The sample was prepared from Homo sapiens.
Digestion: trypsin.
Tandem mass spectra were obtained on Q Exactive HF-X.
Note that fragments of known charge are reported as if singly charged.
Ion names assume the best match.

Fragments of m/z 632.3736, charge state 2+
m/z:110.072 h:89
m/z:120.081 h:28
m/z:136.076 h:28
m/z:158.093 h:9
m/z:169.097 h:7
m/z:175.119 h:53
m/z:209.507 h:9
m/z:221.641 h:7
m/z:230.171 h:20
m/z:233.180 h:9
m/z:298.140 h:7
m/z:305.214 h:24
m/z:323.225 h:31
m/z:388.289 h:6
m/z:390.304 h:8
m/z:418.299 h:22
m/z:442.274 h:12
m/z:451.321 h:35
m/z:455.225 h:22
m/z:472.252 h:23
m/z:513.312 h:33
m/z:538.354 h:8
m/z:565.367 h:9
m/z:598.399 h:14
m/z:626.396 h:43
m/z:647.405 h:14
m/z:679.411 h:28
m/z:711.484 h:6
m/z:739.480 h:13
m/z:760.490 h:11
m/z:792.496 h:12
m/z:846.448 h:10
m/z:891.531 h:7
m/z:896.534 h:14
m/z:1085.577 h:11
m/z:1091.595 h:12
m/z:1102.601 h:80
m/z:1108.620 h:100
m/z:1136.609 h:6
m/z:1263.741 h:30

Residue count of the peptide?
Its length is 8 residues.

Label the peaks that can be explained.
175.119,y1
472.252,y4
846.448,y7
418.299,b1
565.367,b2
679.411,b3
792.496,b4
158.093,y1-NH3
455.225,y4-NH3
390.304,a1
1263.741,precursor
298.140,PAE internal
120.081,immonium F
305.214,intact tag

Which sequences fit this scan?
(+304.21)-LFNIPAER
P(correct): 0.98
Alternatives: none in contention

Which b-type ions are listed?
b1, b2, b3 and b4.

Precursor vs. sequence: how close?
The expected m/z is 632.3727, making the error +1.5 ppm.